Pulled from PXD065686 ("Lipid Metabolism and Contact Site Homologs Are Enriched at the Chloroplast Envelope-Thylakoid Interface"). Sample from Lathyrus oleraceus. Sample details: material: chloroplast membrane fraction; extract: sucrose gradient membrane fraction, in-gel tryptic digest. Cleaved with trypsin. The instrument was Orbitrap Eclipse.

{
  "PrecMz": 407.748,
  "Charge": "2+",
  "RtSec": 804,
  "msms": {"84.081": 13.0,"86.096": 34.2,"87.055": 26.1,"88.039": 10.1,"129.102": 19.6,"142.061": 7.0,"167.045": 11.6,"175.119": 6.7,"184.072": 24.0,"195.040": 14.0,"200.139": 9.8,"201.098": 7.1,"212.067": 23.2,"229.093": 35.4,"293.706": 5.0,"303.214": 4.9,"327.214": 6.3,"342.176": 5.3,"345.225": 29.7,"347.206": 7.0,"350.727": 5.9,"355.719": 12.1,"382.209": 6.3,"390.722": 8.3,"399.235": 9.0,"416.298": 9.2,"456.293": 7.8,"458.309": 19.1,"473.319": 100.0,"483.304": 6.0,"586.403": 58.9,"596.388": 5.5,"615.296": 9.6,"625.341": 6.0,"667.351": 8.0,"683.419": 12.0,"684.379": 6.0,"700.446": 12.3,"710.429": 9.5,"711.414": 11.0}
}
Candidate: NNLGLRK
Reliability: 99%
Mods: none
Molecular formula: C34H63N13O10
Calculated monoisotopic mass: 813.4821 Da
Share of listed intensity explained: 63%
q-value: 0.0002
Neutral mass: 813.481 Da
Order not fixed by the main ion series: R6-K7
Identified fragments: y4 473.319, y5 586.403, b2 229.093, Imm-L/I 86.096, a1 87.055, b2-NH3 212.067, y1-H2O 129.102, Imm-K-NH3 84.081, y6 700.446, y6-NH3 683.419, y3 416.298, parent-NH3++ 399.235, y4-NH3 456.293, a2 201.098, internal GLR 327.214, y6++ 350.727, b3 342.176, y5++ 293.706, y2 303.214